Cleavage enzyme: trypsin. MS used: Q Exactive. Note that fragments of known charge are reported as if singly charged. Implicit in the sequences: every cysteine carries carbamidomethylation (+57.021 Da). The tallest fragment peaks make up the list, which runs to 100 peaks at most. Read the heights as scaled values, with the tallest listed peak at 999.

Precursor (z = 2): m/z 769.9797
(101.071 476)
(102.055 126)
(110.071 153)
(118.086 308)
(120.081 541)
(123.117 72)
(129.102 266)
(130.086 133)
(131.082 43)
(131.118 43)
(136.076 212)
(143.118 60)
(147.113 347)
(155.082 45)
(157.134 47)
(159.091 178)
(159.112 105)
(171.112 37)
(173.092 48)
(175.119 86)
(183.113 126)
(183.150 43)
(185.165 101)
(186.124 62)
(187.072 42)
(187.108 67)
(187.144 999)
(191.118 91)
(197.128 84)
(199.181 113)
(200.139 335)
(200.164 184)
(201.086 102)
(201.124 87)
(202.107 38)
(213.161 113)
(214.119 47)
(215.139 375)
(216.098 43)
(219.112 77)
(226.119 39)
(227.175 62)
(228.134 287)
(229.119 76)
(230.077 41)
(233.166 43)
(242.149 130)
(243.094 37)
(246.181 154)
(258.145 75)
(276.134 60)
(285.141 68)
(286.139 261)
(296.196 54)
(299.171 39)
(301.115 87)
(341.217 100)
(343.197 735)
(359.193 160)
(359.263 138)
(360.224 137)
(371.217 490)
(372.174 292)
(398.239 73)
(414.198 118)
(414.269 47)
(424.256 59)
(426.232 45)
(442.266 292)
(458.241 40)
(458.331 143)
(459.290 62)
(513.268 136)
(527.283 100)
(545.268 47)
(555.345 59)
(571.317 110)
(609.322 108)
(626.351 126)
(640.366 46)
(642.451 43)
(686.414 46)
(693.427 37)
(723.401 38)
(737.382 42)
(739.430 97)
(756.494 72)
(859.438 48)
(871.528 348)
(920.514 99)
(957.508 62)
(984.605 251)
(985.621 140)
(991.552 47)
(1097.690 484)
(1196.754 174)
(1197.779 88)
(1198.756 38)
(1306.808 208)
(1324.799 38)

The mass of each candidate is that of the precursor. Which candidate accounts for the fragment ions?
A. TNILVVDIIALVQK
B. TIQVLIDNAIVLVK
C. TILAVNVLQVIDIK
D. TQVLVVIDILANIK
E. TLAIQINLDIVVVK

(B)

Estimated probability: 99%
Annotation: y1 at 147.113, y2 at 246.181, y3 at 359.263, y4 at 458.331, y6 at 642.451, y7 at 756.494, y8 at 871.528, y9 at 984.605, y10 at 1097.690, y11 at 1196.754, y12 at 1324.799, b2 at 215.139, b3 at 343.197, b4 at 442.266, b5 at 555.345, y1-H2O at 129.102, y1-NH3 at 130.086, y12-H2O at 1306.808, b2-H2O at 197.128, b4-H2O at 424.256, a2 at 187.144, a4 at 414.269, internal-NAI at 299.171, internal-DNA at 301.115, internal-IQV at 341.217, internal-NAIV at 398.239, internal-IDNA at 414.198, immonium Q at 101.071